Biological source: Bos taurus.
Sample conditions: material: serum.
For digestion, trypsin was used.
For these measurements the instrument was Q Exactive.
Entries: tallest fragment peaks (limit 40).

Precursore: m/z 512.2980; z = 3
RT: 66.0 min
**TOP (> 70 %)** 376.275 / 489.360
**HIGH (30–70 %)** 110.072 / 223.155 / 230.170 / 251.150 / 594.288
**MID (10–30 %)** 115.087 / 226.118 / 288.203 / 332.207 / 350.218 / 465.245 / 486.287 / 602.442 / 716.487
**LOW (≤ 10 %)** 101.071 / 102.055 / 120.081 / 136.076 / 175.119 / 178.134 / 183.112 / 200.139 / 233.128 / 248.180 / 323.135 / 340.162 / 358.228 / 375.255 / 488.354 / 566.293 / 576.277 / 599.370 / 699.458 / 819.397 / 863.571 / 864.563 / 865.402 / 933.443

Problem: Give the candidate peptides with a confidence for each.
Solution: HLVDEPQNLIK(tmt) (high, 99%)

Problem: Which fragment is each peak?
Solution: 101.071 imm Q; 102.055 imm E; 110.072 imm H; 223.155 a2; 226.118 internal-PQ; 230.170 intact tag; 233.128 b4(2+); 251.150 b2; 332.207 b3-H2O; 340.162 internal-PQN; 350.218 b3; 376.275 y1; 465.245 b4; 489.360 y2; 566.293 a5; 576.277 b5-H2O; 594.288 b5; 602.442 y3; 699.458 y4-NH3; 716.487 y4; 819.397 b7; 933.443 b8